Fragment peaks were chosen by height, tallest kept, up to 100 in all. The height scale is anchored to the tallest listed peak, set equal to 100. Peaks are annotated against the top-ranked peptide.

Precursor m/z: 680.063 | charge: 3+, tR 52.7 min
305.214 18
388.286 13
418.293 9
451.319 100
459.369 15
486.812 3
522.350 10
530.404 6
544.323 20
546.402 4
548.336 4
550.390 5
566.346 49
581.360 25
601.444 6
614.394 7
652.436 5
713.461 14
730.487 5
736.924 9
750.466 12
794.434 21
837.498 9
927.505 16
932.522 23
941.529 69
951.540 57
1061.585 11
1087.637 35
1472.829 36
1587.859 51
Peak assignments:
y1 +K[TMTpro] 451.319
y2 +D 566.346
y4 +AL 750.466
y5 +S 837.498
y6 +N 951.540
b4 730.487
b6 2+ +LE 486.812
b7 +D 1087.637
b7 2+ 544.323
b11 1472.829
b11 2+ 736.924
b12 +D 1587.859
b12 2+ 794.434
y2-H2O 548.336
b3-NH3 614.394
b4-NH3 713.461
cleaved tag 305.214
First choice: [TMTpro]-GLRVLEDNSALDK[TMTpro]
Match probability: 0.99
Chemical formula: C76[13C]14H154N20[15N]4O28
Calculated monoisotopic mass: 2037.1715 Da
Backbone bonds with an ion: 7 of 12
From protein: Dipeptidyl peptidase 4 (DPP4, P27487)
Species: Homo sapiens
Order not fixed by the main ion series: G1-V4, L5-E6, A10-L11

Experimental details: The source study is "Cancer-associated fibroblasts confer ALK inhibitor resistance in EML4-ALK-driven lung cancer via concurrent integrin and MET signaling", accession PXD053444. The sample analysed here came from Homo sapiens. Sample details: run type: fraction series; extract: whole proteome (no phospho-enrichment); tmt channels: vehicle (DMSO) or ALK inhibitor (AL1), monoculture or coculture with fibroblasts, 4 replicates each; fraction: 16. Digestion protease: trypsin. Instrument for these spectra: Q Exactive.